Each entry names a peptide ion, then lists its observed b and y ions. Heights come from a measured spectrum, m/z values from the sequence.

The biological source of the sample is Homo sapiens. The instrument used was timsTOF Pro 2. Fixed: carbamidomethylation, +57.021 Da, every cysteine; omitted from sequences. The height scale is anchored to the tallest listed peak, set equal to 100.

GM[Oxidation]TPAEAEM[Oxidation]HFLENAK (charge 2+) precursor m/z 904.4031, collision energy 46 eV
306.112, 59% (b3)
332.193, 43% (y3)
403.165, 78% (b4)
461.235, 47% (y4)
474.202, 6% (b5)
574.320, 100% (y5)
603.244, 43% (b6)
674.281, 38% (b7)
721.388, 63% (y6)
803.324, 36% (b8)
858.447, 76% (y7)
1005.482, 32% (y8)
1087.418, 9% (b10)
1134.525, 64% (y9)
1205.562, 43% (y10)
1234.487, 58% (b11)
1334.604, 23% (y11)
1347.571, 39% (b12)
1405.642, 37% (y12)
1476.613, 24% (b13)
1502.694, 34% (y13)

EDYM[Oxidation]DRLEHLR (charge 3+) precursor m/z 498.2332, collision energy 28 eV
412.248, 87% (y6 2+)
425.262, 65% (y3)
543.280, 84% (y8 2+)
554.305, 64% (y4)
624.811, 74% (y9 2+)
667.389, 31% (y5)
682.325, 100% (y10 2+)
1248.615, 9% (y9)

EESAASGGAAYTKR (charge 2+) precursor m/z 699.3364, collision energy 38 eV
259.092, 47% (b2)
346.124, 51% (b3)
404.262, 36% (y3)
417.162, 33% (b4)
567.325, 31% (y4)
632.252, 71% (b7)
638.362, 79% (y5)
766.421, 45% (y7)
823.442, 34% (y8)
910.474, 100% (y9)
981.511, 75% (y10)
1052.548, 55% (y11)
1139.580, 28% (y12)

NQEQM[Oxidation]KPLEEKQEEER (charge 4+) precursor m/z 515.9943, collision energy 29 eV
304.162, 54% (y2)
433.204, 45% (y3)
500.210, 72% (b4)
538.746, 54% (y8 2+)
562.247, 34% (y4)
595.288, 77% (y9 2+)
643.815, 72% (y10 2+)
690.305, 100% (y5)
707.862, 79% (y11 2+)
781.380, 94% (y12 2+)
818.400, 41% (y6)
947.443, 37% (y7)
1076.485, 53% (y8)
1189.570, 33% (y9)

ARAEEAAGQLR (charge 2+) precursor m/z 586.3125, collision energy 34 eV
416.262, 73% (y3)
473.283, 93% (y4)
557.268, 79% (b5)
699.342, 66% (b7)
873.442, 59% (y8)
884.422, 100% (b9)
944.480, 58% (y9)

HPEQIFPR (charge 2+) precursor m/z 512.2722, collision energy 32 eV
235.119, 92% (b2)
272.172, 87% (y2)
660.383, 80% (y5)
789.425, 100% (y6)
886.478, 38% (y7)

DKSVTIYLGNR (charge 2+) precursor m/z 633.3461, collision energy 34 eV
331.161, 87% (b3)
430.230, 63% (b4)
459.267, 67% (y4)
622.331, 69% (y5)
644.361, 56% (b6)
735.415, 100% (y6)
836.462, 71% (y7)
935.531, 50% (y8)
1022.563, 57% (y9)

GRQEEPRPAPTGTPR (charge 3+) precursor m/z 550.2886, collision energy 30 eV
398.719, 88% (y8 2+)
427.217, 47% (b7 2+)
471.231, 61% (b4)
525.296, 63% (y10 2+)
531.289, 33% (y5)
589.817, 74% (y11 2+)
600.274, 99% (b5)
628.341, 100% (y6)
689.347, 80% (b13 2+)
718.368, 54% (y13 2+)
796.419, 83% (y14 2+)
796.431, 33% (y8)